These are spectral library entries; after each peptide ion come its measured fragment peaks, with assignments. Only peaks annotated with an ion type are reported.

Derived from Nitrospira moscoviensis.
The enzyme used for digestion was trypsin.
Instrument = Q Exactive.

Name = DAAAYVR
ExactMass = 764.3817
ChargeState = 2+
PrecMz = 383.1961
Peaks
(579.318,34%) [y5+]
(508.286,30%) [y4+]
(437.247,23%) [y3+]
(187.070,54%) [b2+]
(175.118,100%) [y1+]
(159.075,81%) [a2+]
(136.075,93%) [Imm-Y]
(112.086,12%) [Imm-R-NH3]
(88.039,30%) [a1+]
(72.081,29%) [Imm-V]
$$$$
Probability: 0.95

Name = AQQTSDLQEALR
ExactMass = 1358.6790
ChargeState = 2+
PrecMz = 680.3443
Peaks
(1160.571,23%) [y10+]
(1032.515,35%) [y9+]
(931.461,41%) [y8+]
(729.414,32%) [y6+]
(616.335,21%) [y5+]
(571.784,23%) [y10-H2O++]
(359.240,29%) [y3+]
(328.163,18%) [b3+]
(200.102,100%) [b2+]
(183.076,53%) [b2-NH3+]
(175.118,37%) [y1+]
(101.071,34%) [Imm-Q]
$$$$
Probability: 0.99

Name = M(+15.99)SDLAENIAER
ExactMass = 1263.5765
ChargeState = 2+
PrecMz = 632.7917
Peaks
(915.484,42%) [y8+]
(802.389,100%) [y7+]
(731.358,44%) [y6+]
(602.319,42%) [y5+]
(375.198,35%) [y3+]
(350.098,56%) [b3+]
(304.161,39%) [y2+]
(235.074,75%) [b2+]
(175.118,91%) [y1+]
$$$$
Probability: 0.99

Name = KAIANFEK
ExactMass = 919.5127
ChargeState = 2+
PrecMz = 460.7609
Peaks
(792.422,10%) [y7+]
(721.385,6%) [y6+]
(608.301,7%) [y5+]
(423.221,4%) [y3+]
(370.208,6%) [int. AIAN]
(258.143,4%) [y2-H2O+]
(183.112,6%) [b2-NH3+]
(147.112,21%) [y1+]
(130.086,17%) [y1-NH3+]
(129.102,73%) [y1-H2O+]
(120.080,8%) [Imm-F]
(102.055,10%) [Imm-E]
(101.107,5%) [a1+]
(86.097,48%) [Imm-L/I]
(84.081,100%) [Imm-K-NH3]
(84.045,4%) [Imm-E-H2O]
$$$$
Probability: 0.99

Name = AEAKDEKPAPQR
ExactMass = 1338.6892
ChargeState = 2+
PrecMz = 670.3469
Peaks
(1139.599,6%) [y10+]
(1068.555,6%) [y9+]
(940.475,40%) [b9+]
(825.448,33%) [y7+]
(772.363,7%) [b7+]
(696.407,27%) [y6+]
(661.338,10%) [p-H2O++]
(644.276,9%) [b6+]
(635.329,5%) [y11++ isotope]
(634.821,4%) [y11++]
(570.308,25%) [y10++]
(568.316,100%) [y5+]
(551.291,4%) [y5-NH3+]
(534.786,7%) [y9++]
(515.240,15%) [b5+]
(471.266,7%) [y4+]
(444.207,4%) [int. EAKD]
(400.225,16%) [b4+]
(383.201,7%) [y3-NH3+]
(315.164,6%) [int. AKD]
(272.122,10%) [b3+]
(244.129,5%) [a3+]
(226.118,5%) [int. PQ]
(201.086,28%) [b2+]
(200.138,42%) [int. AK]
(175.118,18%) [y1+]
(173.091,15%) [a2+]
$$$$
Probability: 0.99

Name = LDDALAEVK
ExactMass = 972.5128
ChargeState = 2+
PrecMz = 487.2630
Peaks
(860.424,6%) [y8+]
(745.398,9%) [y7+]
(630.374,4%) [y6+]
(559.336,5%) [y5+]
(375.223,4%) [y3+]
(357.212,4%) [y3-H2O+]
(302.096,5%) [int. DDA]
(246.179,14%) [y2+]
(229.116,7%) [b2+]
(201.122,13%) [a2+]
(147.112,8%) [y1+]
(129.102,10%) [y1-H2O+]
(102.055,4%) [Imm-E]
(86.096,100%) [Imm-L/I]
(84.081,3%) [Imm-K-NH3]
(72.081,6%) [Imm-V]
$$$$
Probability: 0.99